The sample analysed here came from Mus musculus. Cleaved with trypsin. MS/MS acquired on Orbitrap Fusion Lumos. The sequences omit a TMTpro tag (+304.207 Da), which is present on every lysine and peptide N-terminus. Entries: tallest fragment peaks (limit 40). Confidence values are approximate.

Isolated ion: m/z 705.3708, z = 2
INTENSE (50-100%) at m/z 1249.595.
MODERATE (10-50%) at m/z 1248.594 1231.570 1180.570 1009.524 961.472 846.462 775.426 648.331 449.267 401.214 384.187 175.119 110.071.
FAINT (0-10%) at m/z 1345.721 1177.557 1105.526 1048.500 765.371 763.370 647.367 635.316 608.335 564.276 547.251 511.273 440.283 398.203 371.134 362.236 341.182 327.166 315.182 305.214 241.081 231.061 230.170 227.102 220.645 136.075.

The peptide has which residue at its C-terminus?
Arginine (R)

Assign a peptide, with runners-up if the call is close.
{"GSPTQAYPER": "secure"}

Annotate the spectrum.
y1 175.12
y3 401.21
y4 564.28
y5 635.32
y6 763.37
y8 961.47
y9 1048.50
b1 362.24
b2 449.27
b4 647.37
b5 775.43
b6 846.46
b7 1009.52
y3-NH3 384.19
y4-NH3 547.25
int PTQ 327.17
int PTQA 398.20
immonium Y 136.08
tag ion 305.21

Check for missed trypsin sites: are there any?
Zero.

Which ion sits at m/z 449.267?
m/z 449.267 is due to b2, that is, the first 2 residues (GS), charge 1+.

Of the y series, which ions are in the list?
y1, y3, y4, y5, y6, y8 and y9.

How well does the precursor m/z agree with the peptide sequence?
Error -0.1 ppm vs. calculated m/z 705.3708.